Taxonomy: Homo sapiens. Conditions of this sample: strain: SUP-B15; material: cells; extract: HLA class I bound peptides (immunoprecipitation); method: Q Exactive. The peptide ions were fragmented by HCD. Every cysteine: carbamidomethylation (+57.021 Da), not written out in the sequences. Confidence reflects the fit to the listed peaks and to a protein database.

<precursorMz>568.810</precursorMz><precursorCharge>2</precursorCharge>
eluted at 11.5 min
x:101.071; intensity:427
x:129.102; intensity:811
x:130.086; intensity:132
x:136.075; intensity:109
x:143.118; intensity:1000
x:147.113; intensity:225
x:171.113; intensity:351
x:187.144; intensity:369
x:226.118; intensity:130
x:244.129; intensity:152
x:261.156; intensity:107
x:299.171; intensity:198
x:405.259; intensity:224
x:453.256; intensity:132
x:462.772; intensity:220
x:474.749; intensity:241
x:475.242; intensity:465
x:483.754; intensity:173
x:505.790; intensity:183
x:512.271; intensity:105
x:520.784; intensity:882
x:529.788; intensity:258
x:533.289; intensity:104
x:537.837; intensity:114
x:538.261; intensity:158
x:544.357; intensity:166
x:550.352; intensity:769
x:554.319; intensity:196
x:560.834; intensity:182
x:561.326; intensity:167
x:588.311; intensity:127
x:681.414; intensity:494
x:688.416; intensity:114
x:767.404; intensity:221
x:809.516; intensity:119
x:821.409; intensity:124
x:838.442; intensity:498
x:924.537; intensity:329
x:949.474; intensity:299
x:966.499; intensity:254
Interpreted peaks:
- 101.071: imm Q
- 129.102: y1-H2O
- 130.086: y1-NH3
- 136.075: imm Y
- 143.118: a2
- 147.113: y1
- 171.113: b2
- 244.129: y2-NH3
- 261.156: y2
- 299.171: b3
- 474.749: y8-H2O++
- 475.242: y8-NH3++
- 483.754: y8++
- 533.289: y9++
- 538.261: y4
- 767.404: y6
- 821.409: y7-NH3
- 838.442: y7
- 949.474: y8-NH3
- 966.499: y8
Proposed peptide: AVQATKNYNK
Posterior probability: 99%
PTMs: none
Explained intensity: 53%
Protein: Dehydrodolichyl diphosphate synthase complex subunit DHDDS (DHDDS, Q86SQ9)
Species: Homo sapiens
Precursor neutral mass: 1135.605 Da
Residues whose order the peaks leave open: T5-K6, N7-Y8